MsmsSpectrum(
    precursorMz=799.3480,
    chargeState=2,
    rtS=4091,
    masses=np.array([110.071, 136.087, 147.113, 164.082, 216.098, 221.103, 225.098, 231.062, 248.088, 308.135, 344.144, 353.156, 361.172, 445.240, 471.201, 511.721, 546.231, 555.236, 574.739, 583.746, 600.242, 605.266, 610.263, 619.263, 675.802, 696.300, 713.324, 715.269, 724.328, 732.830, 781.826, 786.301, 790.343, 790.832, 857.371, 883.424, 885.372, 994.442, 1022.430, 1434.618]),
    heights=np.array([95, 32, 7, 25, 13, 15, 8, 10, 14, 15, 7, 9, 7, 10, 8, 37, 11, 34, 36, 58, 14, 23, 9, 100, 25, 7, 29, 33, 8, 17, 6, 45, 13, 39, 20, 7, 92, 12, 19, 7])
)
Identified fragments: immonium H 110.071, a1 136.087, b1 164.082, internal SGA 216.098, b2 221.103, internal HS 225.098, y2-NH3 231.062, y2 248.088, b3 308.135, y3-NH3 344.144, internal HSGA 353.156, y3 361.172, b4 471.201, b9²⁺ 511.721, b10-H2O²⁺ 546.231, b10²⁺ 555.236, b11-H2O²⁺ 574.739, b11²⁺ 583.746, b5 600.242, b12-H2O²⁺ 610.263, b12²⁺ 619.263, b13²⁺ 675.802, y7-NH3 696.300, y7 713.324, b6 715.269, b14²⁺ 732.830, b7 786.301, precursor-H2O²⁺ 790.343, precursor-NH3²⁺ 790.832, y9 883.424, b8 885.372, a9 994.442, b9 1022.430, y14 1434.618
Interpretation: (+26)-HGSYEDAVHSGALND
Probability correct: 85%
Error: +0.6 ppm; Backbone bonds with an ion: 14 of 14; Observed mass: 1596.681 Da

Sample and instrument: The proteins had been digested by trypsin. The spectra were recorded with HCD fragmentation.